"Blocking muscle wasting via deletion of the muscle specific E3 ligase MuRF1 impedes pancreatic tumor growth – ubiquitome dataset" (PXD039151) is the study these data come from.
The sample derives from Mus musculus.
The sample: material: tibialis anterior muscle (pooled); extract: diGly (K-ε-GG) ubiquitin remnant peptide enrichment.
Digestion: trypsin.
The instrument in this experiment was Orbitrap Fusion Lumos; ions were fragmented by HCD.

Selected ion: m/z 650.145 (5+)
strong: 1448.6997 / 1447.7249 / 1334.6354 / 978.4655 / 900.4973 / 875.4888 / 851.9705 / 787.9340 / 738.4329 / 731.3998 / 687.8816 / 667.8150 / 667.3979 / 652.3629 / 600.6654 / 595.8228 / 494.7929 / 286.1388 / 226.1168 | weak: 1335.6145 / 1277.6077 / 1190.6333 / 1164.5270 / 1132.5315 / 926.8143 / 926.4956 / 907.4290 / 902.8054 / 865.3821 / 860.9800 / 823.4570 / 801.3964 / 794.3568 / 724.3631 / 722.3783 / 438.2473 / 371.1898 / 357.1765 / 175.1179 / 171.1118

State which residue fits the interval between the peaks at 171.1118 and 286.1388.
A residue mass of 115.0269, that of aspartate (D), matches the observed gap of 115.0270.

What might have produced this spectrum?
VADALANAAGHLDDLPGALSALSDLHAHK[GG]LR (near certain)

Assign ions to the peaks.
- y12++, 731.3998
- y10++, 652.3629
- y11++, 687.8816
- y9++, 595.8228
- b15+, 1447.7249
- y13++, 787.9340
- y5+, 738.4329
- y16+++, 600.6654
- b14++, 667.8150
- y16++, 900.4973
- y15++, 851.9705
- y4+, 667.3979
- y6+, 875.4888
- internal PGA, 226.1168
- b14+, 1334.6354
- y7++, 494.7929
- b3+, 286.1388
- b2+, 171.1118
- y9+, 1190.6333
- b15++, 724.3631
- y26+++, 926.4956
- b4+, 357.1765
- internal ADAL, 371.1898
- y14++, 823.4570
- b17++, 801.3964
- y6++, 438.2473
- y25+++, 902.8054
- y1+, 175.1179

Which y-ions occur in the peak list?
y1, y4, y5, y6, y7, y9, y10, y11, y12, y13, y14, y15, y16, y25 and y26.